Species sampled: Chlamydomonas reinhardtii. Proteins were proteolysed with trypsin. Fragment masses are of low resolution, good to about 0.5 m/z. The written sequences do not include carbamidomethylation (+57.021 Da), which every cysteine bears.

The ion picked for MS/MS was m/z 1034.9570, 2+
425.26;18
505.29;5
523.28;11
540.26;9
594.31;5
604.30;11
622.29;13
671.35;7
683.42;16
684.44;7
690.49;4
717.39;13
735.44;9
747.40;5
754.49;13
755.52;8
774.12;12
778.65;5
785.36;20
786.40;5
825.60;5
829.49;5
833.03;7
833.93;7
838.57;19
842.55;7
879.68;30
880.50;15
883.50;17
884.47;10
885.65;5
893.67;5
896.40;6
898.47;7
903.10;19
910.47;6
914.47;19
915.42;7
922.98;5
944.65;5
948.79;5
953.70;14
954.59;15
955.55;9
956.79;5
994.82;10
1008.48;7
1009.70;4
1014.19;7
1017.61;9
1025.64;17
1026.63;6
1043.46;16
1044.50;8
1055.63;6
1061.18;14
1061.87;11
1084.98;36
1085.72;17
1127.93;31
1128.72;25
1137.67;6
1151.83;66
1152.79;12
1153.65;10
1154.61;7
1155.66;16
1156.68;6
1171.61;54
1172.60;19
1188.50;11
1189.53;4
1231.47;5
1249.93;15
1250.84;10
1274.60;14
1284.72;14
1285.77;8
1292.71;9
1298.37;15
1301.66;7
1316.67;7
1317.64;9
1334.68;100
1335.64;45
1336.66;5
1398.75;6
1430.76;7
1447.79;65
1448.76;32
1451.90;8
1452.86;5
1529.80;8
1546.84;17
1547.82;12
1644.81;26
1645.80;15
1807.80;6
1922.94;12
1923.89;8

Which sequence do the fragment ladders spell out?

At charge 2+, a precursor m/z of 1034.9570 gives a neutral mass of 2067.899 Da.

y ladder, read from the C-terminal end, beginning with water plus a proton (19.018):
y(n) 425.26: +406.24 = a gap, not read here
y(n) 540.26: +115.00 = D
y(n) 671.35: +131.09 = M
y(n) 785.36: +114.01 = N
y(n) 914.47: +129.11 = E
y(n) 1043.46: +128.99 = E
y(n) 1171.61: +128.15 = K/Q
y(n) 1334.68: +163.07 = Y
y(n) 1447.79: +113.11 = L/I
y(n) 1546.84: +99.05 = V
Subtracting the last y ion from MH+: 522.07 = a gap, not read here

We read the b series from the N-terminus, starting from a proton (1.007):
b(n) 523.28: +522.27 = a gap, not read here
b(n) 622.29: +99.01 = V
b(n) 735.44: +113.15 = L/I
b(n) 898.47: +163.03 = Y
b(n) 1155.66: +257.19 = possibly A + W, or C(+57.02) + P, or E + K/Q, or R + T (order not shown)
b(n) 1284.72: +129.06 = E
b(n) 1398.75: +114.03 = N
b(n) 1644.81: +246.06 = possibly D + M, or F + V, or M(+15.99) + V (order not shown)
b(n) 1807.80: +162.99 = Y
b(n) 1922.94: +115.14 = D
Final b -> MH+ less water: 127.96 = K/Q

The steps fix {522.27}VLY(K/Q)EENMDYD(K/Q), where a mass stands for residues that they leave open. L is written for L/I.

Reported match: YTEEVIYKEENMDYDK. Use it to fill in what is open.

YTEE weighs 522.196, for the gap of 522.27.
Its calculated mass is 2067.898 Da, and the precursor gives 2067.899.

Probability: 99%
Matched peaks: y3+ = 425.26, y4+ = 540.26, y5+ = 671.35, y6+ = 785.36, y7+ = 914.47, y8+ = 1043.46, y9+ = 1171.61, y10+ = 1334.68, y11+ = 1447.79, y12+ = 1546.84, y12++ = 774.12, y13++ = 838.57, y14++ = 903.10, y15++ = 953.70, b4+ = 523.28, b5+ = 622.29, b6+ = 735.44, b7+ = 898.47, b9+ = 1155.66, b10+ = 1284.72, b11+ = 1398.75, b13+ = 1644.81, b14+ = 1807.80, b15+ = 1922.94, y7-H2O+ = 896.40, y10-H2O+ = 1316.67, y10-NH3+ = 1317.64, y11-NH3+ = 1430.76, y13-H2O++ = 829.49, b4-H2O+ = 505.29, b5-H2O+ = 604.30, b6-H2O+ = 717.39, b9-H2O+ = 1137.67, a5+ = 594.31, y6+ isotope = 786.40, y7+ isotope = 915.42, y8+ isotope = 1044.50, b9+ isotope = 1156.68, y9+ isotope = 1172.60, b10+ isotope = 1285.77, y10+ isotope = 1335.64, y11+ isotope = 1448.76, y12+ isotope = 1547.82, b13+ isotope = 1645.80, b15+ isotope = 1923.89